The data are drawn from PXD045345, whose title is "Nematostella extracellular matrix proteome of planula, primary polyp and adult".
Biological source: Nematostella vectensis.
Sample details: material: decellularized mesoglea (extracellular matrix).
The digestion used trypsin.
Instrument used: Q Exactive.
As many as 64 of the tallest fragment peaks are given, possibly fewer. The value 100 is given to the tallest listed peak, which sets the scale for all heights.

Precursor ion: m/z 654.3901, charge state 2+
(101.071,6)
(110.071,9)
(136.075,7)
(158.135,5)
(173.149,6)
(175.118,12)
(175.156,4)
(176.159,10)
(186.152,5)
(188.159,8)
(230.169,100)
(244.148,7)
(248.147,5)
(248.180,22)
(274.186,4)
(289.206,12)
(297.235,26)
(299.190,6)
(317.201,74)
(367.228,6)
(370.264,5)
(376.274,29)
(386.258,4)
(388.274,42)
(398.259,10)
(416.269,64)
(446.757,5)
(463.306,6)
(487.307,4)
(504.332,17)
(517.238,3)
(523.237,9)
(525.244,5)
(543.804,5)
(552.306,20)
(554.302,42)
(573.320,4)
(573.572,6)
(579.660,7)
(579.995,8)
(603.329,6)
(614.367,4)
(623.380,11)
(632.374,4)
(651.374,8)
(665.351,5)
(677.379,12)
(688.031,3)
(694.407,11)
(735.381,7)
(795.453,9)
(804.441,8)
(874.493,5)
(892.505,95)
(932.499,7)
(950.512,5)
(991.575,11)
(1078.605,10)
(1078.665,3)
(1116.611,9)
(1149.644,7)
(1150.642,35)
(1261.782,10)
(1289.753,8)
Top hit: (+229.16)-SVPTW(+3.99)QK(+229.16)
P(correct): 90%
Mods: a TMT 6/10/11-plex tag on the N-terminus, oxidation to kynurenine on W5 and a TMT 6/10/11-plex tag on K7
Theoretical neutral mass: 1306.7651 Da
Mass error: +0.4 ppm
Intensity explained: 57%
Bond coverage: 6 of 6
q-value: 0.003
Organism: Nematostella vectensis
Measured neutral mass: 1306.766 Da
Assigned peaks: Imm-Q (101.071), tag ion (230.169), a1 (289.206), b1 (317.201), y1 (376.274), a2 (388.274), b2-H2O (398.259), b2 (416.269), y5^2 (446.757), y2-NH3 (487.307), y2 (504.332), internal PTW(+3.99)Q (517.238), b4 (614.367), y3-NH3 (677.379), y3 (694.407), y4 (795.453), b5 (804.441), y5-H2O (874.493), y5 (892.505), b6 (932.499), y6 (991.575)